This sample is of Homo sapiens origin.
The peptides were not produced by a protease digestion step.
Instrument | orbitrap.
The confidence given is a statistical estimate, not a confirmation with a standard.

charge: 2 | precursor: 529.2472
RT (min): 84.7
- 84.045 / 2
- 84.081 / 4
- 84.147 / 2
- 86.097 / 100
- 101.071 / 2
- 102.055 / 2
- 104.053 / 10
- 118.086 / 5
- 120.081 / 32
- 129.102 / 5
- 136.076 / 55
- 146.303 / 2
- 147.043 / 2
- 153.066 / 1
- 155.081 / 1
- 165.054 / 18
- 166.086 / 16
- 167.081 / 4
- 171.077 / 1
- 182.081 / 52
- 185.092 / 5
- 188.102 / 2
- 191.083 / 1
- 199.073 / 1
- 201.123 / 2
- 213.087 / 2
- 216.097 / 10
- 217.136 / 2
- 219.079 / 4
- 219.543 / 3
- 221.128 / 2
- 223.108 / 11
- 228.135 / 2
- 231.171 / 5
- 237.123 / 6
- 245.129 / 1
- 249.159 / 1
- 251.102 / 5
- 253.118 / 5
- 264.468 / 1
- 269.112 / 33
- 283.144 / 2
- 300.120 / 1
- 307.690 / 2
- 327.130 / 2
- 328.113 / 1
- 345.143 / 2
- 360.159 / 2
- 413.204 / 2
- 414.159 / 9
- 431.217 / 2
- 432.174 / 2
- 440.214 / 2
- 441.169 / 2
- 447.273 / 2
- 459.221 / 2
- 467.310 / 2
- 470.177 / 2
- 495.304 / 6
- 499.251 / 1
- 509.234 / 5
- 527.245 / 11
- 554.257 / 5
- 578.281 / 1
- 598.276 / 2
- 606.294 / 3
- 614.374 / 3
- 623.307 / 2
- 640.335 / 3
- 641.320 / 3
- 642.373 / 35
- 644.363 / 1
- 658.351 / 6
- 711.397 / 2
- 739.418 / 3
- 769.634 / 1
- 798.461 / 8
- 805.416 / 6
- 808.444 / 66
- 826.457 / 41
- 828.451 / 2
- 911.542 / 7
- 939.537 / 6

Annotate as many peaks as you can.
182.081 (y1), 269.112 (y2), 216.097 (b2), 345.143 (b3), 432.174 (b4), 658.351 (b6), 251.102 (y2-H2O), 199.073 (b2-NH3), 327.130 (b3-H2O), 328.113 (b3-NH3), 414.159 (b4-H2O), 527.245 (b5-H2O), 640.335 (b6-H2O), 641.320 (b6-NH3), 188.102 (a2), 191.083 (int. MS-CO), 201.123 (int. SI), 219.079 (int. MS), 431.217 (int. TESI), 84.045 (imm E-H2O), 86.097 (imm L/I), 102.055 (imm E), 104.053 (imm M), 136.076 (imm Y)

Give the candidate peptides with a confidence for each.
NTESILMSY, 0.99